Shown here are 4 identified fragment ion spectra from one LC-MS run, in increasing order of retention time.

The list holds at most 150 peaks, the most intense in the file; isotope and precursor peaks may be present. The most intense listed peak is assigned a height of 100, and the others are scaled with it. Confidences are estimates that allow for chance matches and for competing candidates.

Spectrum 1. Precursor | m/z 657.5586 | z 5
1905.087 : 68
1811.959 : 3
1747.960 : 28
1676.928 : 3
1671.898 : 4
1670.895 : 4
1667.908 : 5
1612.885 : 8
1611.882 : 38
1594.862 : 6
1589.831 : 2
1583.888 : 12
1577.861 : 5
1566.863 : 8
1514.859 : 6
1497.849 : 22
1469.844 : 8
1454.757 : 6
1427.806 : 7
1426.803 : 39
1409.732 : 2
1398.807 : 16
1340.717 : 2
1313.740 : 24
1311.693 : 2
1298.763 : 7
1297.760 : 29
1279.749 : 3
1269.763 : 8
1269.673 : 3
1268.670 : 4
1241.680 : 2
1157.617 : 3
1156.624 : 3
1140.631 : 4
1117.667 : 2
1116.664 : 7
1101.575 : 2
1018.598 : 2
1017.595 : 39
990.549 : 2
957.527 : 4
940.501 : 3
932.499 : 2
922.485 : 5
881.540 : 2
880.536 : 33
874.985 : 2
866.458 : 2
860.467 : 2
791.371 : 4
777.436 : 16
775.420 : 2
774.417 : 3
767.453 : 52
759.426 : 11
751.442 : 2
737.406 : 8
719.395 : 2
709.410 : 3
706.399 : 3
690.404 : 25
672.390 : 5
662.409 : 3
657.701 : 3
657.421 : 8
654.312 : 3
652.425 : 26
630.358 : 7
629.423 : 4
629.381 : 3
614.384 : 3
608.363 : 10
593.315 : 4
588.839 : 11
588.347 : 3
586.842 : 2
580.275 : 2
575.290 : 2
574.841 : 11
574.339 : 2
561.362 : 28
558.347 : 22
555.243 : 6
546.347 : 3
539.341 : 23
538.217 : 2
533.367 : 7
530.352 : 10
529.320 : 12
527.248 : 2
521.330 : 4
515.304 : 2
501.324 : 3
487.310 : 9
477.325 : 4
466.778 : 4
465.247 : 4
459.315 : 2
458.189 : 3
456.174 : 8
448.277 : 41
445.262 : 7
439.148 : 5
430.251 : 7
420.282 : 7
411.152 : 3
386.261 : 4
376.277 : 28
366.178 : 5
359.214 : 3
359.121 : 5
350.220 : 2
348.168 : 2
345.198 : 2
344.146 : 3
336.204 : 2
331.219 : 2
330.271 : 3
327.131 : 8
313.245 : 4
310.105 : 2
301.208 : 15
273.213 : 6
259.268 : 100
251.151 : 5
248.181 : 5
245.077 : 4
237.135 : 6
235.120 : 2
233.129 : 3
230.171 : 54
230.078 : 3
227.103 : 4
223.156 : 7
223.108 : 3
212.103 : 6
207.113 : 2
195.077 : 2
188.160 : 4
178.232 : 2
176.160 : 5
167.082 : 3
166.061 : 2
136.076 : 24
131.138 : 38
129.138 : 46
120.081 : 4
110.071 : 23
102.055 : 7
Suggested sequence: [TMT6plex]-AFIESYK[TMT6plex]EANPNDEVVHIDLYK[TMT6plex] picked at isotope +2 [very likely, 85%] / [TMT6plex]-AFIESYK[TMT6plex]EANPN[Deamidated]DEVVHIDLYK[TMT6plex] picked at isotope +1 [long shot, 10%]
The 1 Da shift has two readings: isotope or deamidation.
Ion assignments (first sequence):
* 102.055 = Imm-E
* 110.071 = Imm-H
* 120.081 = Imm-F
* 129.138 = reporter ion
* 131.138 = reporter ion
* 136.076 = Imm-Y
* 212.103 = internal-NP
* 223.156 = internal-HI-CO
* 230.078 = internal-ND
* 230.171 = tag ion
* 237.135 = internal-VH
* 245.077 = internal-DE
* 251.151 = internal-HI
* 273.213 = a1
* 301.208 = b1
* 327.131 = internal-PND
* 336.204 = internal-VVH
* 344.146 = internal-DEV
* 350.220 = internal-VHI
* 359.121 = internal-NDE
* 366.178 = internal-HID
* 376.277 = y1
* 420.282 = a2
* 448.277 = b2
* 456.174 = internal-PNDE
* 458.189 = internal-NDEV
* 459.315 = internal-K[TMT6plex]E-CO
* 465.247 = internal-EVVH
* 487.310 = internal-K[TMT6plex]E
* 521.330 = y2-H2O
* 533.367 = a3
* 539.341 = y2
* 555.243 = internal-PNDEV
* 558.347 = internal-K[TMT6plex]EA
* 561.362 = b3
* 608.363 = internal-SYK[TMT6plex]
* 652.425 = y3
* 654.312 = internal-PNDEVV
* 662.409 = a4
* 672.390 = b4-H2O
* 690.404 = b4
* 737.406 = internal-ESYK[TMT6plex]
* 759.426 = b5-H2O
* 767.453 = y4
* 777.436 = b5
* 880.536 = y5
* 881.540 = y5 M+1
* 922.485 = b6-H2O
* 940.501 = b6
* 1017.595 = y6
* 1018.598 = y6 M+1
* 1116.664 = y7
* 1117.667 = y7 M+1
* 1269.763 = a7
* 1279.749 = b7-H2O
* 1297.760 = b7
* 1298.763 = b7 M+1
* 1398.807 = a8
* 1426.803 = b8
* 1427.806 = b8 M+1
* 1469.844 = a9
* 1497.849 = b9
* 1583.888 = a10
* 1594.862 = b10-NH3
* 1611.882 = b10
* 1612.885 = b10 M+1
* 1670.895 = y12
* 1671.898 = y12 M+1

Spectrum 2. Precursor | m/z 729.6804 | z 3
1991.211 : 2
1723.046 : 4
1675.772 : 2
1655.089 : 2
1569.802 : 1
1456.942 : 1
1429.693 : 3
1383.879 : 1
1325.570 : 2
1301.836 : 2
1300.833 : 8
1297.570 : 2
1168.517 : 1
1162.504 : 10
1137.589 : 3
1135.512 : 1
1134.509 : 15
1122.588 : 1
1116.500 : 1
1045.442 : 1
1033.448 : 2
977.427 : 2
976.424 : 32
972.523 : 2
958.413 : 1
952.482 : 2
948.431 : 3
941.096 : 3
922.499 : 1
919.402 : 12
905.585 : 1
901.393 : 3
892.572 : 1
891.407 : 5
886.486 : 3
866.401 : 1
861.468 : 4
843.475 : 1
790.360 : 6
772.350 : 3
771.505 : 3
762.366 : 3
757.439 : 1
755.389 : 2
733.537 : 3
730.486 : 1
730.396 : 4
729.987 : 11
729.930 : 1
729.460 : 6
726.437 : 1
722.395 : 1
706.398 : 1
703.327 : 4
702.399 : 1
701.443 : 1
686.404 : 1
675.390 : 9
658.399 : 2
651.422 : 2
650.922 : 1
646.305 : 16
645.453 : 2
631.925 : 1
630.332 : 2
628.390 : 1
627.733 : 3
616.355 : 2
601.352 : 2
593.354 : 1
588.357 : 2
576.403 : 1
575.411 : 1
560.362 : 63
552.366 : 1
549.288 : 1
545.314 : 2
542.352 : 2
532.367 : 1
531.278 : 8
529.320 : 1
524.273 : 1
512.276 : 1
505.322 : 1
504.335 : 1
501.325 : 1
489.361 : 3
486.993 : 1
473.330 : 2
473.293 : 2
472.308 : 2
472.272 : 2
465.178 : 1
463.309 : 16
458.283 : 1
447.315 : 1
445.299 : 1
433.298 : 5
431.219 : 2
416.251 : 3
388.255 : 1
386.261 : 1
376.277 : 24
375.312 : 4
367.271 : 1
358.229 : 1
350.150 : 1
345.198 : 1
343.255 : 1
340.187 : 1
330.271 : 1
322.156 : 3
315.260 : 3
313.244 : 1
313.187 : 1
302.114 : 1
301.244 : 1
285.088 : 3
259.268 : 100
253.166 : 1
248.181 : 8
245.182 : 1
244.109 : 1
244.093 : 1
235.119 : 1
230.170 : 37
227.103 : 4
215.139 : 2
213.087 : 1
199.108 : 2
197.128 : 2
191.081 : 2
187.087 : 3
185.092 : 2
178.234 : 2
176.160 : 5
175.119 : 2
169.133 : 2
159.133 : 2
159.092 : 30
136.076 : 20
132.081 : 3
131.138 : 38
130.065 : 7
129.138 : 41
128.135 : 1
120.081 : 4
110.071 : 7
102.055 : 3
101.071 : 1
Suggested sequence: [TMT6plex]-WDDGSEGWYWDPSK[TMT6plex] picked at isotope +1 [near certain, 99%]
Ion assignments:
* 102.055 = Imm-E
* 128.135 = reporter ion
* 129.138 = reporter ion
* 131.138 = reporter ion
* 136.076 = Imm-Y
* 159.092 = Imm-W
* 185.092 = internal-PS
* 213.087 = internal-DP
* 230.170 = tag ion
* 244.109 = internal-GW
* 302.114 = internal-WD
* 322.156 = internal-WY-CO
* 350.150 = internal-WY
* 376.277 = y1
* 388.255 = a1
* 416.251 = b1
* 445.299 = y2-H2O
* 463.309 = y2
* 465.178 = internal-YWD
* 531.278 = b2
* 542.352 = y3-H2O
* 560.362 = y3
* 646.305 = b3
* 675.390 = y4
* 703.327 = b4
* 762.366 = a5
* 772.350 = b5-H2O
* 790.360 = b5
* 861.468 = y5
* 891.407 = a6
* 901.393 = b6-H2O
* 919.402 = b6
* 948.431 = a7
* 958.413 = b7-H2O
* 976.424 = b7
* 977.427 = b7 M+1
* 1134.509 = a8
* 1135.512 = a8 M+1
* 1162.504 = b8
* 1297.570 = a9
* 1325.570 = b9

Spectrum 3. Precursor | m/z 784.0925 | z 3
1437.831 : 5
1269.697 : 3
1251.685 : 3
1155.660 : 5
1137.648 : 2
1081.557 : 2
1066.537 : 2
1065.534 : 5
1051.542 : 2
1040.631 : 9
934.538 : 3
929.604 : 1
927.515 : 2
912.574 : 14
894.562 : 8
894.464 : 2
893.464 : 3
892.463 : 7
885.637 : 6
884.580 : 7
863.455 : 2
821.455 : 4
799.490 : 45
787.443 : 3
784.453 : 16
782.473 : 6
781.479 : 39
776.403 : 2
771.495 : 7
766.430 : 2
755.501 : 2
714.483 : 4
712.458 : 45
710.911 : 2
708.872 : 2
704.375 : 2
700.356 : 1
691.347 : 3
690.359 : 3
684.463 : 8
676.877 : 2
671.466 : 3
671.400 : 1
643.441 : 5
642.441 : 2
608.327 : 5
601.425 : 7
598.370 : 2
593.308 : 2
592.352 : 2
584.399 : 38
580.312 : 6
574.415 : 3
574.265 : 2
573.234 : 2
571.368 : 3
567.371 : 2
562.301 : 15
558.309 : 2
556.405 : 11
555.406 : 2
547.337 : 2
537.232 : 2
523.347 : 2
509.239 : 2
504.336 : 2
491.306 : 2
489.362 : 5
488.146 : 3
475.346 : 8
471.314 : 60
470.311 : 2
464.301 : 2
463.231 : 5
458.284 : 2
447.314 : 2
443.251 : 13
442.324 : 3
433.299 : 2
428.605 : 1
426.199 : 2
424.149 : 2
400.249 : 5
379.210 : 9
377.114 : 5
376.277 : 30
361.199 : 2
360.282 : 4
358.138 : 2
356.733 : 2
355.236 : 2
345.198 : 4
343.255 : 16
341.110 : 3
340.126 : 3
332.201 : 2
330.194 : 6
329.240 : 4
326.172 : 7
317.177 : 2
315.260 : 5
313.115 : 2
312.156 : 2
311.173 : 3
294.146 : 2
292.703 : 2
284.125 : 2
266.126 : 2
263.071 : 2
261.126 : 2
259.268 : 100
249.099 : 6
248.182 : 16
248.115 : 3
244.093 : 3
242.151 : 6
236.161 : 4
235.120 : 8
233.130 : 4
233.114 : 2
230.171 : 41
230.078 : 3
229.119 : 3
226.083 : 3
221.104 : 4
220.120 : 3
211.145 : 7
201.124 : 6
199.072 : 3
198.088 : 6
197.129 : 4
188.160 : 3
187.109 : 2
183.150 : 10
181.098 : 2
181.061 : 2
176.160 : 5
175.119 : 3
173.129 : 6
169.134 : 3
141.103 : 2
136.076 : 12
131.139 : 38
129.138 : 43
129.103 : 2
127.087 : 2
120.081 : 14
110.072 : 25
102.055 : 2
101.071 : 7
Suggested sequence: [TMT6plex]-LQLQSLQN[Deamidated]NM[Oxidation]ILQHPLDV [very likely, 95%]
Ion assignments:
* 101.071 = Imm-Q
* 110.072 = Imm-H
* 129.138 = reporter ion
* 131.139 = reporter ion
* 173.129 = internal-SL-CO
* 183.150 = internal-PL-CO
* 201.124 = internal-SL
* 211.145 = internal-PL
* 229.119 = internal-LD
* 230.078 = internal-N[Deamidated]N
* 230.171 = tag ion
* 233.114 = y2
* 233.130 = internal-M[Oxidation]I-CO
* 235.120 = internal-HP
* 242.151 = internal-QL
* 244.093 = internal-QN[Deamidated]
* 261.126 = internal-M[Oxidation]I
* 266.126 = internal-QH
* 315.260 = a1
* 326.172 = internal-PLD
* 343.255 = b1
* 355.236 = internal-ILQ
* 358.138 = internal-QN[Deamidated]N
* 377.114 = internal-N[Deamidated]NM[Oxidation]
* 379.210 = internal-LQH
* 443.251 = y4
* 463.231 = internal-HPLD
* 471.314 = b2
* 556.405 = a3
* 562.301 = y5-H2O
* 567.371 = b3-NH3
* 580.312 = y5
* 584.399 = b3
* 684.463 = a4
* 690.359 = y6-H2O
* 691.347 = y6-NH3
* 712.458 = b4
* 771.495 = a5
* 776.403 = y13^2
* 781.479 = b5-H2O
* 799.490 = b5
* 821.455 = y7
* 884.580 = a6
* 894.562 = b6-H2O
* 912.574 = b6
* 934.538 = y8
* 1040.631 = b7
* 1137.648 = b8-H2O
* 1155.660 = b8
* 1251.685 = b9-H2O
* 1269.697 = b9

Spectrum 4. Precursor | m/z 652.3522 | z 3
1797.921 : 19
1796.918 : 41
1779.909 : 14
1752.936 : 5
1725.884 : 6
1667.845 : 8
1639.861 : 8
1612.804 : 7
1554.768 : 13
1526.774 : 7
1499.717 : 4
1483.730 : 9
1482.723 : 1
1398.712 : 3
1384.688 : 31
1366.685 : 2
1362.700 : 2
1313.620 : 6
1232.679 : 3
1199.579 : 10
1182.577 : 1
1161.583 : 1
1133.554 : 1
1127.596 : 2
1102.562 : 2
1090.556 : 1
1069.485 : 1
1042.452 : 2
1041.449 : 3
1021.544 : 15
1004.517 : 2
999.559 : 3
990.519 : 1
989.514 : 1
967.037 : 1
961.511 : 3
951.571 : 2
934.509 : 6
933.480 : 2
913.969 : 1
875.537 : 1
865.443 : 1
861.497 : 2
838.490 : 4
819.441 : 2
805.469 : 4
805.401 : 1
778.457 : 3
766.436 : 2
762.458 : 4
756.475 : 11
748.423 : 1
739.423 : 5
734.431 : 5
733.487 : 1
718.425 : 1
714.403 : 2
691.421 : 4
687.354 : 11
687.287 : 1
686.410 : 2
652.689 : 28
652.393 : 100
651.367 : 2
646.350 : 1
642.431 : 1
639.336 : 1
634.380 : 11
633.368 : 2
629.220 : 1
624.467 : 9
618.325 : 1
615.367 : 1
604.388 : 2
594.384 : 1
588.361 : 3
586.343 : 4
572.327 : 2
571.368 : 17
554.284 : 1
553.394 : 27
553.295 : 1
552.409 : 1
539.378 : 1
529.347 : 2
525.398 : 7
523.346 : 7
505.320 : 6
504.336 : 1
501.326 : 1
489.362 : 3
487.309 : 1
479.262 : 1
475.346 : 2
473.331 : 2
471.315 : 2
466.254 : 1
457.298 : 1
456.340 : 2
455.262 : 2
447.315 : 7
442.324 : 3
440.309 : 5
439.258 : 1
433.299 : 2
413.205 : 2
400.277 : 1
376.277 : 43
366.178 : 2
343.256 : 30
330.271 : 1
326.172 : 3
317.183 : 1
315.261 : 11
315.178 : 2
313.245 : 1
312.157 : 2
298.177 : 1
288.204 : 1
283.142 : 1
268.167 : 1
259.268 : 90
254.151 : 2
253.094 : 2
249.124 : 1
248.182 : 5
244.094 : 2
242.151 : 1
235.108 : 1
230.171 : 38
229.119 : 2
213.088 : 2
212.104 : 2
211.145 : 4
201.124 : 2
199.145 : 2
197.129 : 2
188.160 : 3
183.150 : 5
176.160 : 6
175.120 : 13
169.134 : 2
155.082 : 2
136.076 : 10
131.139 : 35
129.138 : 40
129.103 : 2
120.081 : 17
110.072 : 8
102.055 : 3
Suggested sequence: [TMT6plex]-LLDYAEAGDNIGALLR with a sodium ion in place of a proton (+21.982 Da) (unlocalised) [very likely, 90%]
Ion assignments:
* 102.055 = Imm-E
* 129.138 = reporter ion
* 131.139 = reporter ion
* 136.076 = Imm-Y
* 175.120 = y1
* 230.171 = tag ion
* 242.151 = internal-IGA
* 288.204 = y2
* 315.261 = a1
* 343.256 = b1
* 456.340 = b2
* 529.347 = y5
* 571.368 = b3
* 642.431 = y6
* 646.350 = precursor-H2O^3
* 734.431 = b4
* 756.475 = y7
* 805.469 = b5
* 933.480 = y9-NH3
* 934.509 = b6
* 1004.517 = y10-NH3
* 1021.544 = y10
* 1133.554 = y11-NH3
* 1199.579 = b9
* 1313.620 = b10
* 1366.685 = y13-H2O
* 1384.688 = y13
* 1483.730 = b12
* 1499.717 = y14
* 1526.774 = a13
* 1554.768 = b13
* 1612.804 = y15
* 1639.861 = a14
* 1667.845 = b14

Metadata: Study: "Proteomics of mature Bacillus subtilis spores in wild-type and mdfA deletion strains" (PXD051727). Sample from Bacillus subtilis PY79. The digest was prepared with trypsin. Run on Orbitrap Fusion.